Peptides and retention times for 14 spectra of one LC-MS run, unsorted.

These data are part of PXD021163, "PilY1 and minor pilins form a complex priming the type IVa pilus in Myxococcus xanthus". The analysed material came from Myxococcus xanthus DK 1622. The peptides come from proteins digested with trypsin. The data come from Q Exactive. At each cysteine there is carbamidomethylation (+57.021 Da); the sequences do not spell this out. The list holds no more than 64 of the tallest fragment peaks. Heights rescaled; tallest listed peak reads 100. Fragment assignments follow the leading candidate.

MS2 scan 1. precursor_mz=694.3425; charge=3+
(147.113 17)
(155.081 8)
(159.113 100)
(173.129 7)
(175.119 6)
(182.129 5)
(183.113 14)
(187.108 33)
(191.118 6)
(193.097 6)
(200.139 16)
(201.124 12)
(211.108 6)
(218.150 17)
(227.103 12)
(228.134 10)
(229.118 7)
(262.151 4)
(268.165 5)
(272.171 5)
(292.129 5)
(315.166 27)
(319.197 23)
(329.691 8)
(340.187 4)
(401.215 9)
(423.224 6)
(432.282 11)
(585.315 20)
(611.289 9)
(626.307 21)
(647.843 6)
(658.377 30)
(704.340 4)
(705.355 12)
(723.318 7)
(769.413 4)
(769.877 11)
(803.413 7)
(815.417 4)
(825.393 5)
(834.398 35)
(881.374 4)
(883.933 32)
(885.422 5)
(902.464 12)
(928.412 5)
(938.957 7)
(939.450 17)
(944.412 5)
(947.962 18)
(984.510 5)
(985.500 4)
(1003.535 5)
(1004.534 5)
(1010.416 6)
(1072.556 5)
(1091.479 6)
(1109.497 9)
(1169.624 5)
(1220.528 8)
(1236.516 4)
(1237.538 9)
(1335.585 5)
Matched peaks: 147.11 = y1 +K, 218.15 = y2 +A, 319.20 = y3 +T, 432.28 = y4 +I, 658.38 = y6 +PE, 329.69 = y6++, 647.84 = y11++, 705.36 = y12++ +D, 769.88 = y13++ +E, 834.40 = y14++ +E, 883.93 = y15++ +V, 947.96 = y16++ +Q, 187.11 = b2 +SV, 315.17 = b3 +Q, 200.14 = y2-H2O, 201.12 = y2-NH3, 769.41 = y7-H2O, 825.39 = y14-H2O++, 938.96 = y16-H2O++, 939.45 = y16-NH3++, 159.11 = a2, 211.11 = internal VE-H2O, 227.10 = internal EP, 228.13 = internal VQ, 229.12 = internal VE, 340.19 = internal PEI
Interpretation: SVQVEEDRFGFEPEITAK
Probability: 0.99
Retention time: 60.9 min

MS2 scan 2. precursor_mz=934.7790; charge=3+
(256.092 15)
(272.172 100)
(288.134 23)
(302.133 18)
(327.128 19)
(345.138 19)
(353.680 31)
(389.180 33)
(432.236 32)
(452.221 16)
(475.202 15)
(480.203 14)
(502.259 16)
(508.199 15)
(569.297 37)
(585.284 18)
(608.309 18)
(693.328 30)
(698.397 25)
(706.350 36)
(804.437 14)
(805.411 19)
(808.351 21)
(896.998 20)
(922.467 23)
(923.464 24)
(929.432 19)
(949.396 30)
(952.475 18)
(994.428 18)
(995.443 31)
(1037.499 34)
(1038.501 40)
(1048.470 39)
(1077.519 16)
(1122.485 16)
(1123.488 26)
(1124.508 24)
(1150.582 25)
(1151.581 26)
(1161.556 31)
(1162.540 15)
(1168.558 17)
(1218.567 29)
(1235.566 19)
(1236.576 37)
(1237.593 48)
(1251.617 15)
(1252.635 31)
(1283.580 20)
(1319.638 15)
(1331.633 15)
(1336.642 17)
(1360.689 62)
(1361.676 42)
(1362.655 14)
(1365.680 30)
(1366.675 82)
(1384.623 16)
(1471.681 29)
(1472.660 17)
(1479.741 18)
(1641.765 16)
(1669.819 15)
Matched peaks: 432.24 = y3 +AWR, 569.30 = y4 +H, 706.35 = y5 +H, 353.68 = y5++, 805.41 = y6 +V, 952.48 = y7 +F, 1168.56 = y9 +SE, 1283.58 = y10 +D, 1384.62 = y11 +T, 1471.68 = y12 +S, 1641.77 = y14 +GL, 949.40 = b8, 475.20 = b8++, 1048.47 = b9 +V, 1161.56 = b10 +L, 1218.57 = b11 +G, 1331.63 = b12 +L
Interpretation: DFTDRDAQVLGLSTDSEFVHHAWR
Probability: 0.99
Retention time: 72.0 min

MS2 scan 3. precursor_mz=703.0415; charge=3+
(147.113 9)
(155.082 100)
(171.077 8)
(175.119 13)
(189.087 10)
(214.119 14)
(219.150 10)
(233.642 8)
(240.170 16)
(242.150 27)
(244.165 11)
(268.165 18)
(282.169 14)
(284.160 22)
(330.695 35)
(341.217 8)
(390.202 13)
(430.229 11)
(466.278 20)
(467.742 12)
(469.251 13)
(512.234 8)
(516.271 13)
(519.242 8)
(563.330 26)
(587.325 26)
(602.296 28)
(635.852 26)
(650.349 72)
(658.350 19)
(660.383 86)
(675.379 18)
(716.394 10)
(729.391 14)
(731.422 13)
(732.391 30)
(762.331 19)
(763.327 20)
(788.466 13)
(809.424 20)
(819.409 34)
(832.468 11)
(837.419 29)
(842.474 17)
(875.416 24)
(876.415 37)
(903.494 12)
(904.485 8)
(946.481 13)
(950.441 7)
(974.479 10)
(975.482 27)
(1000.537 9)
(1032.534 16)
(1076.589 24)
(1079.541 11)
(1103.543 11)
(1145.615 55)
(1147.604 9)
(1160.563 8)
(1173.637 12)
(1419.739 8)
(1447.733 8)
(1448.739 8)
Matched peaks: 175.12 = y1 +R, 466.28 = y4 +PPP, 233.64 = y4++, 563.33 = y5 +P, 282.17 = y5++, 660.38 = y6 +P, 330.70 = y6++, 731.42 = y7 +A, 832.47 = y8 +T, 1076.59 = y10 +PF, 1173.64 = y11 +P, 587.33 = y11++, 635.85 = y12++ +P, 469.25 = b5, 837.42 = b9, 467.74 = b10++ +P, 516.27 = b11++ +P, 1447.73 = b15, 819.41 = b9-H2O, 809.42 = a9, 1419.74 = a15, 1448.74 = b15 iso1
Interpretation: SRPGAPPSSPPPFTAPPPPPR
Probability: 0.99
Retention time: 46.7 min

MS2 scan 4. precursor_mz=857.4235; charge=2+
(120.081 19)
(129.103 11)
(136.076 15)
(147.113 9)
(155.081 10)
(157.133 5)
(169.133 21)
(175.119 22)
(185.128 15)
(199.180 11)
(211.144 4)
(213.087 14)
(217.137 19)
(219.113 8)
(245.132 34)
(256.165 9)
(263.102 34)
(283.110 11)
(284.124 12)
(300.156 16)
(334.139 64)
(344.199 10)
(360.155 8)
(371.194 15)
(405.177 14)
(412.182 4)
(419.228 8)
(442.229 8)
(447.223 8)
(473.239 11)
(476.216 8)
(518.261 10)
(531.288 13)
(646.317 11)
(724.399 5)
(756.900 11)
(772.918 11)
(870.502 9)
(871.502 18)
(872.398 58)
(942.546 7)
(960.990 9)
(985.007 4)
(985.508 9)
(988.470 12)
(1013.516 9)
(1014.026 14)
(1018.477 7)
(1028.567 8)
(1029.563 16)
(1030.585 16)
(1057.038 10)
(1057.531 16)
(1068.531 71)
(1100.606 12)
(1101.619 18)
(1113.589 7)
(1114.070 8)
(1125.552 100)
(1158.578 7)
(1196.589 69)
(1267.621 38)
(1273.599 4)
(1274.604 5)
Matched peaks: 175.12 = y1 +R, 531.29 = y4 +ENL, 1125.55 = y10, 1196.59 = y11 +A, 1267.62 = y12 +A, 263.10 = b2 +FD, 334.14 = b3 +A, 447.22 = b4 +L, 518.26 = b5 +A, 646.32 = b7 +AG, 1068.53 = b11, 419.23 = a4, 155.08 = internal GP, 157.13 = internal AL-CO, 185.13 = internal AL, 256.17 = internal ALA, 300.16 = internal DAL, 371.19 = internal DALA, 120.08 = immonium F
Interpretation: FDALAAGPVPEDENLR
Probability: 0.99
Retention time: 60.3 min

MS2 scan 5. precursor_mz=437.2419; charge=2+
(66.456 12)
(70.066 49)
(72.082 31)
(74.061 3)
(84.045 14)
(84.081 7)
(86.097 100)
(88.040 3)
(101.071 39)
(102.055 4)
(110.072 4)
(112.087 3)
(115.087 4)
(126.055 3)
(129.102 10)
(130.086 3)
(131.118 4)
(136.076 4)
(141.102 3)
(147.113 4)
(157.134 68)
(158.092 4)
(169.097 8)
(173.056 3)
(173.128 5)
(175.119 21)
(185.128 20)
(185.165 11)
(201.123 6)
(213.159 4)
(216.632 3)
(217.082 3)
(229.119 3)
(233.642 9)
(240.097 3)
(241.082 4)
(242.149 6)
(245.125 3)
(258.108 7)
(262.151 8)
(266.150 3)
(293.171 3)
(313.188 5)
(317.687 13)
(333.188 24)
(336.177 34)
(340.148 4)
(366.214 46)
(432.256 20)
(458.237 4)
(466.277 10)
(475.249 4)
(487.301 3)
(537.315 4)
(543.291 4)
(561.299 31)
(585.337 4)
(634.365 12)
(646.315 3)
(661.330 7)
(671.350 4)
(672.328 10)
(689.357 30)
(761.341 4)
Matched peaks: 175.12 = y1 +R, 262.15 = y2 +S, 333.19 = y3 +A, 432.26 = y4 +V, 216.63 = y4++, 561.30 = y5 +E, 689.36 = y6 +Q, 185.13 = b2 +AL, 313.19 = b3 +Q, 158.09 = y1-NH3, 245.13 = y2-NH3, 543.29 = y5-H2O, 671.35 = y6-H2O, 672.33 = y6-NH3, 336.18 = y6-H2O++, 157.13 = a2, 201.12 = internal EV-CO, 229.12 = internal EV, 240.10 = internal QE-H2O, 242.15 = internal LQ, 258.11 = internal QE, 72.08 = immonium V, 84.05 = immonium E-H2O, 86.10 = immonium L/I, 101.07 = immonium Q, 102.06 = immonium E, 112.09 = immonium R-NH3
Interpretation: ALQEVASR
Probability: 0.99
Retention time: 13.8 min

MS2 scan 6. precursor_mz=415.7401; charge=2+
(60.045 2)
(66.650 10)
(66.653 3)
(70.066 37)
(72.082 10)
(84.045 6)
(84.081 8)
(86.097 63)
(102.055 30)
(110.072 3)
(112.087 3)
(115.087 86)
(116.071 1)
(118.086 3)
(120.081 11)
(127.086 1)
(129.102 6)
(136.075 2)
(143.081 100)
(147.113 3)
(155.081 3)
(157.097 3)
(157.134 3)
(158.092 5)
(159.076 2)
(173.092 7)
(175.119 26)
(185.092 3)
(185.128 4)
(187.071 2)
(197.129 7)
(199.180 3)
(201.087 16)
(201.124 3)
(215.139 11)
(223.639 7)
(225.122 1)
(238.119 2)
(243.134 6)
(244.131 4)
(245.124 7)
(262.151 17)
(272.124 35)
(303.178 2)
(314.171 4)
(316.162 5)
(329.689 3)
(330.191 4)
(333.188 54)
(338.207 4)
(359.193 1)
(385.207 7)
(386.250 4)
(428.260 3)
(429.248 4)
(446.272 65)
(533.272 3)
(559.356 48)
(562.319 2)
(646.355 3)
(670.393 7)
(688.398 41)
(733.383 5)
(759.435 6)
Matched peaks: 175.12 = y1 +R, 262.15 = y2 +S, 333.19 = y3 +A, 446.27 = y4 +L, 223.64 = y4++, 559.36 = y5 +L, 688.40 = y6 +E, 759.44 = y7 +A, 143.08 = b2 +AA, 272.12 = b3 +E, 385.21 = b4 +L, 158.09 = y1-NH3, 245.12 = y2-NH3, 316.16 = y3-NH3, 428.26 = y4-H2O, 429.25 = y4-NH3, 670.39 = y6-H2O, 115.09 = a2, 244.13 = a3, 157.13 = internal LA-CO, 159.08 = internal AS, 173.09 = internal AE-CO, 185.13 = internal LA, 201.09 = internal AE, 215.14 = internal EL-CO, 225.12 = internal EL-H2O, 243.13 = internal EL, 314.17 = internal AEL, 60.05 = immonium S, 84.05 = immonium E-H2O, 86.10 = immonium L/I, 102.06 = immonium E, 112.09 = immonium R-NH3
Interpretation: AAELLASR
Probability: 0.99
Retention time: 23.9 min

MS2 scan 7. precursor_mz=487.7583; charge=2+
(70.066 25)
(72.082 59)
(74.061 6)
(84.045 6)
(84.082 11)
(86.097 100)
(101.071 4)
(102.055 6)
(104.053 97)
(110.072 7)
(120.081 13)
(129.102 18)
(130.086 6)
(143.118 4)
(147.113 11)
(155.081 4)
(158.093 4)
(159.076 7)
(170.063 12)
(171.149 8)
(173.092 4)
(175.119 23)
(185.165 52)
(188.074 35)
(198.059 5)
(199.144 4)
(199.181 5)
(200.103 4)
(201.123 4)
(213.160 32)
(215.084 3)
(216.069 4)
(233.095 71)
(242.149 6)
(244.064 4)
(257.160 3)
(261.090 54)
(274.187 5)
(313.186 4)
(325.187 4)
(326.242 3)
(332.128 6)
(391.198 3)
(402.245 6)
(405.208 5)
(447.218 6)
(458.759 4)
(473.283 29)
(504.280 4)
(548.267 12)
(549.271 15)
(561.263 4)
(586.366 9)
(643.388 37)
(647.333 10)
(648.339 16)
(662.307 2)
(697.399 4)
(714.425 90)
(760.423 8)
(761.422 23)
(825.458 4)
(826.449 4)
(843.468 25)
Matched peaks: 175.12 = y1 +R, 274.19 = y2 +V, 402.25 = y3 +Q, 473.28 = y4 +A, 586.37 = y5 +L, 643.39 = y6 +G, 714.43 = y7 +A, 843.47 = y8 +E, 261.09 = b2 +ME, 332.13 = b3 +A, 158.09 = y1-NH3, 257.16 = y2-NH3, 697.40 = y7-NH3, 825.46 = y8-H2O, 233.10 = a2, 200.10 = internal AQ, 242.15 = internal AGL, 313.19 = internal LAQ, 72.08 = immonium V, 84.05 = immonium E-H2O, 86.10 = immonium L/I, 101.07 = immonium Q, 102.06 = immonium E, 104.05 = immonium M
Interpretation: MEAGLAQVR
Probability: 0.99
Looks chimeric with: VLIVTGGGEK (2+, m/z 486.79): 147.11 = y1, 213.16 = b2, 326.24 = b3, 447.22 = y5, 548.27 = y6, 647.33 = y7, 760.42 = y8
Retention time: 29.3 min

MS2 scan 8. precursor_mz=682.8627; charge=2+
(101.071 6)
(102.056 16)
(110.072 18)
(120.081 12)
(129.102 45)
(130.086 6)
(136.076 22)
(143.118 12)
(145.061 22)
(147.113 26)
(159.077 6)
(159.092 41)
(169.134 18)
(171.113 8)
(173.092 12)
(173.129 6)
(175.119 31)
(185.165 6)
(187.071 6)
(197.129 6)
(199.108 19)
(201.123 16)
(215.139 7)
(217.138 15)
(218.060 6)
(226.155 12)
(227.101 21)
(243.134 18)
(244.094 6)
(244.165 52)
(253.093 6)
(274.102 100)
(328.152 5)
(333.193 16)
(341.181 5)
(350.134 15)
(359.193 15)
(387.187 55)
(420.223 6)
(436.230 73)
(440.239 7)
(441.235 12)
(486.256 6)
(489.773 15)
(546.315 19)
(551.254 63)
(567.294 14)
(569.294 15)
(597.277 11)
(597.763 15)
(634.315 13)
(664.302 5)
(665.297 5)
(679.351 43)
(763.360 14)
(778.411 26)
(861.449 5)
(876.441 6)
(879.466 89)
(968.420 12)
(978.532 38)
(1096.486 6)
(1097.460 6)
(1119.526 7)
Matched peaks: 175.12 = y1 +R, 436.23 = y4 +GFG, 551.25 = y5 +D, 679.35 = y6 +K, 778.41 = y7 +V, 879.47 = y8 +T, 440.24 = y8++, 978.53 = y9 +V, 489.77 = y9++, 546.32 = y10++ +L, 145.06 = b2 +SG, 274.10 = b3 +E, 387.19 = b4 +L, 486.26 = b5 +V, 567.29 = b11++, 861.45 = y8-H2O, 569.29 = b6-H2O, 359.19 = a4, 159.08 = internal GE-CO, 173.13 = internal VT-CO, 187.07 = internal GE, 201.12 = internal VT, 215.14 = internal EL-CO, 243.13 = internal EL, 102.06 = immonium E, 120.08 = immonium F
Interpretation: SGELVTVKDGFGR
Probability: 0.99
Looks chimeric with: LMNEIESEVSGR (2+, m/z 682.32): 634.32 = y6, 763.36 = y7, 876.44 = y8, 1119.53 = y10
Retention time: 38.0 min

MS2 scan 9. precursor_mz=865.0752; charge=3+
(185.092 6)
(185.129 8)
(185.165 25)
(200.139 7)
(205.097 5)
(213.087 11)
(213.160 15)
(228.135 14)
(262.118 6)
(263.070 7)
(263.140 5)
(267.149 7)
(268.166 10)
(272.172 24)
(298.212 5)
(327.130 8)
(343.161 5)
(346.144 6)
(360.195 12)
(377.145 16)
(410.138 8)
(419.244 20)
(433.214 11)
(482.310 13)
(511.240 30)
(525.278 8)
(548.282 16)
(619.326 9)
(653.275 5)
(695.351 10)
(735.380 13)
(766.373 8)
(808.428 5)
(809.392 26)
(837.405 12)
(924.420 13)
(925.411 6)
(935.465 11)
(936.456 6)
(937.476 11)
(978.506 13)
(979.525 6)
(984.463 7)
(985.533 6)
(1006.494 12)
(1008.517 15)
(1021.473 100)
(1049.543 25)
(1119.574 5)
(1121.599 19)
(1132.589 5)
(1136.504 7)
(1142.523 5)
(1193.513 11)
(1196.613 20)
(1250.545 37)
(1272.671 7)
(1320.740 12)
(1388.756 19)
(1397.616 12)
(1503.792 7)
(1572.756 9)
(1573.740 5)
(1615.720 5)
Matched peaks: 272.17 = y2 +PR, 419.24 = y3 +F, 548.28 = y4 +E, 695.35 = y5 +F, 809.39 = y6 +N, 924.42 = y7 +D, 1021.47 = y8 +P, 511.24 = y8++, 1136.50 = y9 +D, 1193.51 = y10 +G, 1250.55 = y11 +G, 1397.62 = y12 +F, 1615.72 = y14 +AF, 213.16 = b2 +LV, 360.20 = b3 +M[+15.9949], 433.21 = b8++, 978.51 = b9 +I, 1049.54 = b10 +A, 525.28 = b10++, 1196.61 = b11 +F, 1572.76 = b15, 185.17 = a2, 185.09 = internal DP-CO, 205.10 = internal FG, 213.09 = internal DP, 262.12 = internal NF, 327.13 = internal PDN, 377.15 = internal DNF
Interpretation: LVM[+15.9949]APEHAIAFFGGDPDNFEFPR
Probability: 0.99
Looks chimeric with: ALLLENIHPSAGEMLAAEGFQVER (3+, m/z 865.78): 185.13 = b2, 298.21 = b3, 735.38 = y6, 935.47 = y8, 1006.49 = y9, 1119.57 = y10
Retention time: 91.3 min

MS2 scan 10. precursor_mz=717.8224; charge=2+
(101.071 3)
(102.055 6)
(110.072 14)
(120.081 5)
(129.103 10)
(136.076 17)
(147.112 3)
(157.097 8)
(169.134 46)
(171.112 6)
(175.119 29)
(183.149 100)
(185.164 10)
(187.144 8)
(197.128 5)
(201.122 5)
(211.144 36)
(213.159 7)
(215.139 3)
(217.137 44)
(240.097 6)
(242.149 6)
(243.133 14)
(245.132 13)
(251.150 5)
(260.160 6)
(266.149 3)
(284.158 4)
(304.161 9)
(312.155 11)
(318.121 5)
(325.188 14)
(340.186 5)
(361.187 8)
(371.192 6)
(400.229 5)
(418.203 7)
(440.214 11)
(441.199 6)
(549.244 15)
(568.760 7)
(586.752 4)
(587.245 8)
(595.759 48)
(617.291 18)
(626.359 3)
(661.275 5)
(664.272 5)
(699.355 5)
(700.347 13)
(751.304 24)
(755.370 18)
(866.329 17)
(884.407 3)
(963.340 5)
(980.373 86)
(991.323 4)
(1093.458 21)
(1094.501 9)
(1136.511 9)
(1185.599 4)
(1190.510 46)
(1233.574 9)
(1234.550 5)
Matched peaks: 175.12 = y1 +R, 304.16 = y2 +E, 361.19 = y3 +G, 418.20 = y4 +G, 549.24 = y5 +M, 664.27 = y6 +D, 751.30 = y7 +S, 866.33 = y8 +D, 980.37 = y9 +N, 1093.46 = y10 +I, 1190.51 = y11 +P, 595.76 = y11++, 661.28 = y12++ +M, 245.13 = b2 +LM, 963.34 = y9-NH3, 586.75 = y11-H2O++, 587.25 = y11-NH3++, 217.14 = a2, 183.15 = internal PI-CO, 211.14 = internal PI, 325.19 = internal PIN, 440.21 = internal PIND, 102.06 = immonium E
Interpretation: LMPINDSDMGGER
Probability: 0.99
Retention time: 41.9 min

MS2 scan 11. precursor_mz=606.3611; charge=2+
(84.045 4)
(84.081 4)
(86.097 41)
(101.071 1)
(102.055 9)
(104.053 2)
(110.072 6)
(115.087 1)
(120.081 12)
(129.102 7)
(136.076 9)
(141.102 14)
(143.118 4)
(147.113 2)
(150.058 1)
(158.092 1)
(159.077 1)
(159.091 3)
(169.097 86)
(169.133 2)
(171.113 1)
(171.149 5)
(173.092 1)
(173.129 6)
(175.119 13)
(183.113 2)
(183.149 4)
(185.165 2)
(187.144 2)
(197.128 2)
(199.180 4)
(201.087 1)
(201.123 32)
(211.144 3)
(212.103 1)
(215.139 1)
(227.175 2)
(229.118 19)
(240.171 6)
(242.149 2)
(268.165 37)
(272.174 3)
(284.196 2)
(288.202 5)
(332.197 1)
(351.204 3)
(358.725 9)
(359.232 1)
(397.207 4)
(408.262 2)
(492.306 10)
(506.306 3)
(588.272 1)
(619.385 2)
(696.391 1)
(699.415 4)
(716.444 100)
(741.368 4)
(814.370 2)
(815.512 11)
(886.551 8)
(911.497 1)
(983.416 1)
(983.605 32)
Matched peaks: 175.12 = y1 +R, 288.20 = y2 +I, 506.31 = y4 +FA, 619.39 = y5 +L, 716.44 = y6 +P, 358.73 = y6++, 815.51 = y7 +V, 408.26 = y7++, 886.55 = y8 +A, 983.61 = y9 +P, 492.31 = y9++, 229.12 = b2 +VE, 397.21 = b4 +PA, 158.09 = y1-NH3, 699.42 = y6-NH3, 201.12 = a2, 141.10 = internal PA-CO, 143.12 = internal AV-CO, 169.10 = internal PA, 169.13 = internal VP-CO, 171.11 = internal AV, 183.15 = internal PL-CO, 197.13 = internal VP, 211.14 = internal PL, 268.17 = internal PAV, 332.20 = internal LFA, 84.05 = immonium E-H2O, 86.10 = immonium L/I, 102.06 = immonium E, 120.08 = immonium F
Interpretation: VEPAVPLFAIR
Probability: 0.99
Retention time: 83.1 min

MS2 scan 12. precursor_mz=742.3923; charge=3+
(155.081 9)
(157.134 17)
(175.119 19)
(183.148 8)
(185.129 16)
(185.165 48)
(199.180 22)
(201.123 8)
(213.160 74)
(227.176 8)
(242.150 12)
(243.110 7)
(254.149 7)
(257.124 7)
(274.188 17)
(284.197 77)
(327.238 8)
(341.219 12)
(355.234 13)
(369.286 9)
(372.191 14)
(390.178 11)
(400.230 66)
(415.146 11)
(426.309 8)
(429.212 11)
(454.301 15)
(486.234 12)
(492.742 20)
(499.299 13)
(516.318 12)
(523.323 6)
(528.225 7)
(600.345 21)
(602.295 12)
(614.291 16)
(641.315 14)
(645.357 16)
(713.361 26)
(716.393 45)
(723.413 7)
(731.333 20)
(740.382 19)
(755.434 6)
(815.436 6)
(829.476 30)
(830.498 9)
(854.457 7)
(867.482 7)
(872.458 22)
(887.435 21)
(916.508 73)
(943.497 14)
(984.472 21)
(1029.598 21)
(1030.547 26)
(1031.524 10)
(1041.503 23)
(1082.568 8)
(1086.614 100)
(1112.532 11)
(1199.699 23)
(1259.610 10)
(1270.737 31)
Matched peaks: 175.12 = y1 +R, 400.23 = y4 +PAG, 499.30 = y5 +V, 600.35 = y6 +T, 815.44 = y8 +SQ, 872.46 = y9 +G, 943.50 = y10 +A, 372.19 = b3 +[-17.0265]-QLF, 429.21 = b4 +G, 486.23 = b5 +G, 614.29 = b6 +Q, 713.36 = b7 +V, 1082.57 = b11, 243.11 = internal GGQ, 257.12 = internal GQA, 341.22 = internal QVL, 390.18 = internal FGGQ
Interpretation: [-17.0265]-QLFGGQVLGQALSAGSQTVPAGR
Probability: 0.99
Retention time: 103.0 min

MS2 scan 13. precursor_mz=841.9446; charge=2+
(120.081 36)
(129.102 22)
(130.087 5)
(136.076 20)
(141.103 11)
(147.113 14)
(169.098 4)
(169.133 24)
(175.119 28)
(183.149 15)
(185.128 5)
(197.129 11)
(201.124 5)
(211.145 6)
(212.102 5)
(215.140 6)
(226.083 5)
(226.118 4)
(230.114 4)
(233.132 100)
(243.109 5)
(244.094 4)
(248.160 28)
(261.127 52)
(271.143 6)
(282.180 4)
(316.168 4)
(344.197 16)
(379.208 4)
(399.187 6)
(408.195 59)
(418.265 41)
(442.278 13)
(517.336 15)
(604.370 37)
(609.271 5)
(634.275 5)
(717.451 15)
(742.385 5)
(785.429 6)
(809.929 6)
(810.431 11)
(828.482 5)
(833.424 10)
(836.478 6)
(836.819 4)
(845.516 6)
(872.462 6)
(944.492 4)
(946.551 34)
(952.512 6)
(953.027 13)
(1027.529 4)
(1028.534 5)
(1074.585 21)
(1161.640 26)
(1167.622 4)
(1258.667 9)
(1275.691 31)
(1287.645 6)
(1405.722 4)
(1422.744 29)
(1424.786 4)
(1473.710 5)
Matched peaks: 147.11 = y1 +K, 248.16 = y2 +T, 418.27 = y4 +GL, 517.34 = y5 +V, 604.37 = y6 +S, 717.45 = y7 +L, 845.52 = y8 +Q, 946.55 = y9 +T, 1161.64 = y11 +SQ, 1275.69 = y12 +N, 1422.74 = y13 +F, 261.13 = b2 +M[+15.9949]L, 408.20 = b3 +F, 609.27 = b5 +NS, 129.10 = y1-H2O, 130.09 = y1-NH3, 828.48 = y8-NH3, 1258.67 = y12-NH3, 1405.72 = y13-NH3, 197.13 = b2-CH4SO, 344.20 = b3-CH4SO, 233.13 = a2, 833.42 = precursor-NH3++, 201.12 = internal LS, 212.10 = internal QT-H2O, 215.14 = internal LT, 230.11 = internal QT, 120.08 = immonium F
Interpretation: M[+15.9949]LFNSQTQLSVGLTK
Probability: 0.99
Retention time: 64.4 min

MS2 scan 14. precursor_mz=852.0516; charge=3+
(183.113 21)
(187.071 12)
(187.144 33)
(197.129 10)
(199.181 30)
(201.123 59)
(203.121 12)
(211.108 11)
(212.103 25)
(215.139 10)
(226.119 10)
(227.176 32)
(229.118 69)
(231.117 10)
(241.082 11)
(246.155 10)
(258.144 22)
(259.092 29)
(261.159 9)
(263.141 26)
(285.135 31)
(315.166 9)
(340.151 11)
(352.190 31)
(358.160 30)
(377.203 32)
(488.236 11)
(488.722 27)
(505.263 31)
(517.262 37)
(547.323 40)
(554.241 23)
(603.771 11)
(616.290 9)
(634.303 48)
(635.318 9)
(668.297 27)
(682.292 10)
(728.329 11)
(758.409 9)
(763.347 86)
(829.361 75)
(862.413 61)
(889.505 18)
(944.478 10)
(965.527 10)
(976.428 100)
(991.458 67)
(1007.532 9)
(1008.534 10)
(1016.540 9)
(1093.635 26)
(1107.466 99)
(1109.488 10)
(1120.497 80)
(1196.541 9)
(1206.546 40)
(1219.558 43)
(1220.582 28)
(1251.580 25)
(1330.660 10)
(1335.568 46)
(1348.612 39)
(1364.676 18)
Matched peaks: 377.20 = y3 +TEK, 505.26 = y4 +Q, 634.30 = y5 +E, 763.35 = y6 +E, 862.41 = y7 +V, 991.46 = y8 +E, 1120.50 = y9 +E, 1219.56 = y10 +V, 1348.61 = y11 +E, 285.14 = b2 +FH, 682.29 = b6, 829.36 = b7 +F, 976.43 = b8 +F, 488.72 = b8++, 1107.47 = b9 +M, 554.24 = b9++, 1206.55 = b10 +V, 603.77 = b10++, 1335.57 = b11 +E, 668.30 = b11++, 258.14 = y2-H2O, 488.24 = y4-NH3, 616.29 = y5-H2O, 187.07 = internal DA, 201.12 = internal VE-CO, 203.12 = internal MV-CO, 211.11 = internal VE-H2O, 212.10 = internal PN, 229.12 = internal VE, 231.12 = internal MV, 241.08 = internal EE-H2O, 259.09 = internal EE, 340.15 = internal EVE-H2O, 358.16 = internal EVE
Interpretation: FHPNDAFFMVEVEEVEEQTEK
Probability: 0.99
Retention time: 97.8 min